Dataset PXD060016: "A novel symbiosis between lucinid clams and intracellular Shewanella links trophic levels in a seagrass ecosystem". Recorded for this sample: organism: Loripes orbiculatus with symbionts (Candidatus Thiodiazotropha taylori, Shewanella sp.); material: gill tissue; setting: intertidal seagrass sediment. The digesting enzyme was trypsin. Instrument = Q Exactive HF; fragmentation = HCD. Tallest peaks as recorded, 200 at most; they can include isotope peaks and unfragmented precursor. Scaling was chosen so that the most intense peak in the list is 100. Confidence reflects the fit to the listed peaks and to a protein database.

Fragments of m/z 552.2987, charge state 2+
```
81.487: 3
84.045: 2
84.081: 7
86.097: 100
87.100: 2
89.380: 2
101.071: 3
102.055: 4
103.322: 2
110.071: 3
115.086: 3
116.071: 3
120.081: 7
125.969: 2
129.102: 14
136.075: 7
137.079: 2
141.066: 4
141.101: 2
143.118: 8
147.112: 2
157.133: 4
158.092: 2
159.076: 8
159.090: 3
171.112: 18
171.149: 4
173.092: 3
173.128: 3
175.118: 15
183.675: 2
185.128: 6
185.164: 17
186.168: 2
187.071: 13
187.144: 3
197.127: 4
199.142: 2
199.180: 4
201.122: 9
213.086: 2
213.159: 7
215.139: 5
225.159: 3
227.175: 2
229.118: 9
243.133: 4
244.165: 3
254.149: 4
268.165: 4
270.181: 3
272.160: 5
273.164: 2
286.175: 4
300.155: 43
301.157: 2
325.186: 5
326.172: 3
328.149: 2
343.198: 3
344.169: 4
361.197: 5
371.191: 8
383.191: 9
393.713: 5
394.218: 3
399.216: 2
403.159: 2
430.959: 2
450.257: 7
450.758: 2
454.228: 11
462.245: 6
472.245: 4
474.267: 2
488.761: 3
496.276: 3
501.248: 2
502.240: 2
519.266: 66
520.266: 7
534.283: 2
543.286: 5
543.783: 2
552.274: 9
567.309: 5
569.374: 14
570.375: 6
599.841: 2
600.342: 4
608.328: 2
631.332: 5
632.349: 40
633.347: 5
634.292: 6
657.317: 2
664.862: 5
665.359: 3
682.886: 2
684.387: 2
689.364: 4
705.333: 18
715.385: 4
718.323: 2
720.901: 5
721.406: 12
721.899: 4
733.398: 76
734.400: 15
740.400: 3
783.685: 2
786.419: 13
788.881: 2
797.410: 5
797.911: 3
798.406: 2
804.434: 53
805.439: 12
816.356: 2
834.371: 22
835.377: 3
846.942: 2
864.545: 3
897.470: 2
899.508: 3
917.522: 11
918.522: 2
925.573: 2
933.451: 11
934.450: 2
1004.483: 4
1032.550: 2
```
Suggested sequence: ADLATIGTWR 99%
Modifications: none; Molecular formula: C49H78N14O15; Theoretical neutral mass: 1102.5771 Da; Backbone bonds with an ion: 9 of 9; Source protein: Dissimilatory-type sulfite reductase subunit alpha (dsrA, A0A944MBN9); Neutral mass: 1102.583 Da
Fragment matches:
- 86.097: imm. L/I
- 87.100: imm. L/I iso1
- 143.118: IG-CO internal
- 157.133: LA-CO internal
- 158.092: y1-NH3
- 159.076: a2
- 159.090: imm. W
- 171.112: IG internal
- 173.092: AT internal
- 175.118: y1
- 185.128: LA internal
- 187.071: b2
- 187.144: TI-CO internal
- 197.127: TI-H2O internal
- 201.122: DL-CO internal
- 215.139: TI internal
- 229.118: DL internal
- 268.165: LAT-H2O internal
- 272.160: a3
- 286.175: LAT internal
- 300.155: b3
- 301.157: b3 iso1
- 343.198: a4
- 344.169: y2-NH3
- 361.197: y2
- 371.191: b4
- 393.713: y7-H2O++
- 394.218: y7-H2O++ iso1
- 450.257: y8-H2O++
- 450.758: y8-H2O++ iso1
- 454.228: b5-H2O
- 462.245: y3
- 502.240: y4-NH3
- 519.266: y4
- 520.266: y4 iso1
- 543.286: p-H2O++
- 567.309: b6-H2O
- 632.349: y5
- 633.347: y5 iso1
- 715.385: y6-H2O
- 733.398: y6
- 734.400: y6 iso1
- 786.419: y7-H2O
- 804.434: y7
- 805.439: y7 iso1
- 899.508: y8-H2O
- 917.522: y8
- 918.522: y8 iso1
- 1032.550: y9